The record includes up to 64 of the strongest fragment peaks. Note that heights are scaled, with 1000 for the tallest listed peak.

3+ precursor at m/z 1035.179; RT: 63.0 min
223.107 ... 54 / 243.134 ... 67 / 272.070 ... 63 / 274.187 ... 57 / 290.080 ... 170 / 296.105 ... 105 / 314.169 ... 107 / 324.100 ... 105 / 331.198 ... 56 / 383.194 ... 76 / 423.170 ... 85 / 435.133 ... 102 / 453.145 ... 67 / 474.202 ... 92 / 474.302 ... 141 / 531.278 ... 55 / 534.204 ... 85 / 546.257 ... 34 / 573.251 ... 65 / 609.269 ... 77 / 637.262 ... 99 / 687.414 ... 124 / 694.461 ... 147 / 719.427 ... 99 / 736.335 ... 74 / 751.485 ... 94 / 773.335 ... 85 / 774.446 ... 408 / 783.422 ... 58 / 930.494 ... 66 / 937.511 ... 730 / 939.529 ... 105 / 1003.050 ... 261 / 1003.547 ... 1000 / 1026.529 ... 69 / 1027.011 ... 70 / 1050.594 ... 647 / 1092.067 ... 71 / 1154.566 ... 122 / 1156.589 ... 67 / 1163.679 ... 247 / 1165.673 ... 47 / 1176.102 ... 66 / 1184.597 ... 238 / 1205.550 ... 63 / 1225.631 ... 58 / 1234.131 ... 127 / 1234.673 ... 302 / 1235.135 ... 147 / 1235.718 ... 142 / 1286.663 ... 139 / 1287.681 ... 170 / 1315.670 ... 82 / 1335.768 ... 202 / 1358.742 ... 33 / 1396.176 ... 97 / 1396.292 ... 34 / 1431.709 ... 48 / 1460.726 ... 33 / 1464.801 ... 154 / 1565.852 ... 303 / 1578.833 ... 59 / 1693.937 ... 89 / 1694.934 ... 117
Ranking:
1. ALEC[Carbamidomethyl]YVGQDSDTAKTETAILYSNVSLVR, probability 0.99
Chemical formula: C133H215N35O48S
Calculated mass: 3102.5179 Da
Share of listed intensity explained: 57%
Bond coverage: 16 of 27
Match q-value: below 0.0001
Observed mass: 3102.515 Da
Order taken from the database: A1-E3, G7-Q8, D9-A13, T17-A18, N23-V24, S25-L26, V27-R28
Peak annotations: 937.51 y8, 1050.59 y9, 774.45 y7, 1565.85 y14, 1163.68 y10, 1184.60 y22 2+, 1335.77 y12, 290.08 internal EC[Carbamidomethyl], 1464.80 y13, 474.30 y4, 1234.13 y23 2+, 687.41 y6, 1694.93 y15 iso1, 314.17 b3, 324.10 internal C[Carbamidomethyl]Y, 296.11 internal C[Carbamidomethyl]Y-CO, 435.13 internal EC[Carbamidomethyl]Y-H2O, 637.26 b5, 474.20 b4, 1693.94 y15, 423.17 internal C[Carbamidomethyl]YV, 1315.67 y24 2+, 609.27 a5, 736.34 b6, 1092.07 y20 2+, 453.15 internal EC[Carbamidomethyl]Y, 243.13 internal LE, 1176.10 y22-NH3 2+, 272.07 internal EC[Carbamidomethyl]-H2O, 783.42 y14 2+, 1225.63 y23-NH3 2+, 274.19 y2

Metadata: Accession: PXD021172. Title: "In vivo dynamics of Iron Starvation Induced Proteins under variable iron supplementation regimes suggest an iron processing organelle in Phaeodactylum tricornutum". The sample was taken from Phaeodactylum tricornutum. Conditions of this sample: material: cells. The protease used was trypsin. The peptides were measured on Q Exactive Plus.